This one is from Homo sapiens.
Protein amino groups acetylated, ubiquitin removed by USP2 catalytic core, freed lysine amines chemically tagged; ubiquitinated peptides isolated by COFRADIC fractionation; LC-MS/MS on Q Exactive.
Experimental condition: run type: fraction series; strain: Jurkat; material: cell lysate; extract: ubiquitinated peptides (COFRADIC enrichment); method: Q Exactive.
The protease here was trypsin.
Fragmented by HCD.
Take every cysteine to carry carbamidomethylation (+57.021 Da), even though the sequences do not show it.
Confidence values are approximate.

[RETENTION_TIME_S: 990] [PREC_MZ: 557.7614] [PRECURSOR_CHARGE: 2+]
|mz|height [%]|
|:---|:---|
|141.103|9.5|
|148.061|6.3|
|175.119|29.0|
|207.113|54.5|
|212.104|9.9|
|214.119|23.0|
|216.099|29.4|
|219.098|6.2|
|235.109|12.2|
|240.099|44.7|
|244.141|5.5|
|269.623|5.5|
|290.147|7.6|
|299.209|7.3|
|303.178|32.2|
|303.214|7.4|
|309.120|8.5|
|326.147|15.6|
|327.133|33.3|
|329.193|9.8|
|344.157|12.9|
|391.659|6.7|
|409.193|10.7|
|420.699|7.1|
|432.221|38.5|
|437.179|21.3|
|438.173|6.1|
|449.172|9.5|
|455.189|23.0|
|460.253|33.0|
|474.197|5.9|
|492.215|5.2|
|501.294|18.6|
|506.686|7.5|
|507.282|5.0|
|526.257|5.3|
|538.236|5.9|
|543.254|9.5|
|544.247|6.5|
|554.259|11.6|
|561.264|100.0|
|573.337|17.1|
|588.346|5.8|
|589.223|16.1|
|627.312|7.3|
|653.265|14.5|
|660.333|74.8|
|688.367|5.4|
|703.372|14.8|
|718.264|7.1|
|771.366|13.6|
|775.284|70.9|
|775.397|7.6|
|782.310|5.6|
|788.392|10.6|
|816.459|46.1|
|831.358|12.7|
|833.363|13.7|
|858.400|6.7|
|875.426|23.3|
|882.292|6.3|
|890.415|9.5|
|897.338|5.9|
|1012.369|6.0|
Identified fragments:
  175.119 y1
  303.178 y2
  432.221 y3
  561.264 y4
  660.333 y5
  788.392 y6
  875.426 y7
  240.099 b2
  327.133 b3
  455.189 b4
  554.259 b5
  543.254 y4-H2O
  771.366 y6-NH3
  858.400 y7-NH3
  309.120 b3-H2O
  437.179 b4-H2O
  212.104 a2
  216.099 int(QS)
  326.147 int(QSQ-H2O)
  344.157 int(QSQ)
Matches:
1) (pyro)-QQSQVEEQR (99%)
Modified residues: cyclisation to pyroglutamate on the N-terminus | Chemical formula: C44H71N15O19 | Theoretical neutral mass: 1113.5051 Da | Precursor mass error: +2.9 ppm | Explained intensity: 49% | Cleavages seen: 7 of 8 | From protein: GRIP and coiled-coil domain-containing protein 1 (GCC1, Q96CN9) | Residues: 354-362 | Neutral mass: 1113.508 Da